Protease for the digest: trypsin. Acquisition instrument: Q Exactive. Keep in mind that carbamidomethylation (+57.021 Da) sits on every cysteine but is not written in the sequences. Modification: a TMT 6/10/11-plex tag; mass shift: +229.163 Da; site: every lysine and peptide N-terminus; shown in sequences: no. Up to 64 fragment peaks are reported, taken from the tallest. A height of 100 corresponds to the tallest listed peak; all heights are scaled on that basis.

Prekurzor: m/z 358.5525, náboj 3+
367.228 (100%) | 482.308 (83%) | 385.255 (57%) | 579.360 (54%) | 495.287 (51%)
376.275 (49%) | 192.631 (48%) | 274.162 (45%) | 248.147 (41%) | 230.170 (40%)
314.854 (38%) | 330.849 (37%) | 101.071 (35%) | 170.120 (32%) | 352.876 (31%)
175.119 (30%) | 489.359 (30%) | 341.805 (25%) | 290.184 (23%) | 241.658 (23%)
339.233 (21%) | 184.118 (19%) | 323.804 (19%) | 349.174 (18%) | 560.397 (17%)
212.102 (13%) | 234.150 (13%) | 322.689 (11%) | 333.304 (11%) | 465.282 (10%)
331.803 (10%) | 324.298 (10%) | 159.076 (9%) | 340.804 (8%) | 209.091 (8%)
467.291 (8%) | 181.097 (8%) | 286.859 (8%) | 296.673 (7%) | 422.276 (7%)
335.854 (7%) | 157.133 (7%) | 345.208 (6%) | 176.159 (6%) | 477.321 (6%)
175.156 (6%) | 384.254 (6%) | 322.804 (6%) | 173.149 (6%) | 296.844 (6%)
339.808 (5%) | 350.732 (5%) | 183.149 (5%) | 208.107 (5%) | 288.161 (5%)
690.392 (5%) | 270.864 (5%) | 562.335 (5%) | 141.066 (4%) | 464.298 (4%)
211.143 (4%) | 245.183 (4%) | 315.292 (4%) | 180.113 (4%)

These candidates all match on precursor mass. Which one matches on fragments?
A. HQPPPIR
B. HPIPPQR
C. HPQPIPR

A fits best. Matched b and y fragment ions: 11 for A, 3 for B and 7 for C.

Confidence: 0.95
Ions assigned: 101.071 [Q immonium], 175.119 [y1], 183.149 [int. PI-CO], 184.118 [b1 2+], 211.143 [int. PI], 230.170 [whole tag], 241.658 [y4 2+], 248.147 [b2 2+], 288.161 [b3-NH3 2+], 290.184 [y5 2+], 296.673 [b3 2+], 339.233 [a1], 352.876 [precursor-NH3 3+], 367.228 [b1], 385.255 [y3], 464.298 [y4-H2O], 465.282 [y4-NH3], 467.291 [a2], 482.308 [y4], 495.287 [b2], 562.335 [y5-NH3], 579.360 [y5], 690.392 [y6-NH3]